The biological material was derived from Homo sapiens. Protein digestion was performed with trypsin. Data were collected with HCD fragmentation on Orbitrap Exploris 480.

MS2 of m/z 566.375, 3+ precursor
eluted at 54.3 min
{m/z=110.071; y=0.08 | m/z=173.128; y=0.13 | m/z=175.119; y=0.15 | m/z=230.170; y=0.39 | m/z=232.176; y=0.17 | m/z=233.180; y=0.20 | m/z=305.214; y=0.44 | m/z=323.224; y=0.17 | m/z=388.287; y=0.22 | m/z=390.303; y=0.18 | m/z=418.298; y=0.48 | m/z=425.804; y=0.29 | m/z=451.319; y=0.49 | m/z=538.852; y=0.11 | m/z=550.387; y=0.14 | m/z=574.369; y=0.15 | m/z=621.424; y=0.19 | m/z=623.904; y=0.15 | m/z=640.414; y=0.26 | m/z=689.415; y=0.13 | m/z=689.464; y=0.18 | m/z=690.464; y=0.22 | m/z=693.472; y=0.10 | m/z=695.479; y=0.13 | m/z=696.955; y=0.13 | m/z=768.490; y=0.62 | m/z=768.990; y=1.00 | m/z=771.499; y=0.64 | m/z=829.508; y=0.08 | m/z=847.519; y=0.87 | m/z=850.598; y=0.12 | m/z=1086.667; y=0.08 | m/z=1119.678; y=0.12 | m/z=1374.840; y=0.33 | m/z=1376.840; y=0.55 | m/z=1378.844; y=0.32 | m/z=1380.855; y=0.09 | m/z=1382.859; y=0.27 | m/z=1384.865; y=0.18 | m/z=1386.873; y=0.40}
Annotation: 305.21 [intact tag], 390.30 [a(1)], 418.30 [b(1)], 425.80 [b(2)++], 451.32 [y(1)], 538.85 [b(4)++], 550.39 [y(2)], 574.37 [b(5)++], 621.42 [y(3)], 623.90 [b(6)++], 640.41 [y(6)++], 829.51 [y(5)-H2O], 847.52 [y(5)], 850.60 [b(2)]
First choice: [TMTpro]-IK[TMTpro]PEAVK[TMTpro] [secure]
Modified residues: a TMTpro tag on the N-terminus, a TMTpro tag on K2 and a TMTpro tag on K7
Elemental formula: C60[13C]21H140N12[15N]6O19
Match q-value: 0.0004